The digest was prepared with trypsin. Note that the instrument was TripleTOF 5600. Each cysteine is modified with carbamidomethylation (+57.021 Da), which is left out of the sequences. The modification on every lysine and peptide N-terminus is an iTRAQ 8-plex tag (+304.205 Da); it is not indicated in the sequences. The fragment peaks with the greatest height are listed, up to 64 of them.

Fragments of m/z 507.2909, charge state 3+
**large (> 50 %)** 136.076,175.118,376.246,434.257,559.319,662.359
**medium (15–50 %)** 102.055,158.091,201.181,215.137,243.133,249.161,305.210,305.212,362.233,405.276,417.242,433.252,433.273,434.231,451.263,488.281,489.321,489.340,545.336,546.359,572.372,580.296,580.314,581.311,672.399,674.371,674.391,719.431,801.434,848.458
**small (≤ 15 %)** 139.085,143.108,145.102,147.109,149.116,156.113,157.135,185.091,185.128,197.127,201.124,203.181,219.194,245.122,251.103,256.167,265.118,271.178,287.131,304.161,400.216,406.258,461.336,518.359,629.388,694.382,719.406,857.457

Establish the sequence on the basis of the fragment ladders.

Precursor record: m/z 507.2909 | charge 3+ | neutral mass 1518.851 Da.

y-ion series, C-terminus onward, starting at 19.018 (water plus a proton):
y1 175.118: +156.100 = R
y2 304.161: +129.043 = E
y3 417.242: +113.081 = L/I
y4 488.281: +71.039 = A
y5 559.319: +71.038 = A
y6 672.399: +113.080 = L/I
y7 801.434: +129.035 = E
MH+ minus the last y ion: 718.42 = a gap that this step does not resolve

b fragments, read from the N-terminus, starting with one proton (1.007):
b1 376.246: +375.239 = A with the terminal +304.21
b2 489.340: +113.094 = L/I
b4 719.431: +230.091 = a gap (could be E + T, or M + V, in either order)
b5 848.458: +129.027 = E

From these steps alone: AL[gap 230.091]ELAALER. Read L as L or I.

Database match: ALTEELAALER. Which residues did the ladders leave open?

230.091: TE, 230.090 by calculation
The peptide's calculated mass is 1518.856 Da.

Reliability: very strong
Peak identities: 175.118 is y1+; 304.161 is y2+; 417.242 is y3+; 488.281 is y4+; 559.319 is y5+; 672.399 is y6+; 801.434 is y7+; 376.246 is b1+; 489.340 is b2+; 719.431 is b4+; 848.458 is b5+; 158.091 is y1-NH3+; 287.131 is y2-NH3+; 400.216 is y3-NH3+; 572.372 is b3-H2O+; 461.336 is a2+; 102.055 is Imm-E; 305.210 is tag ion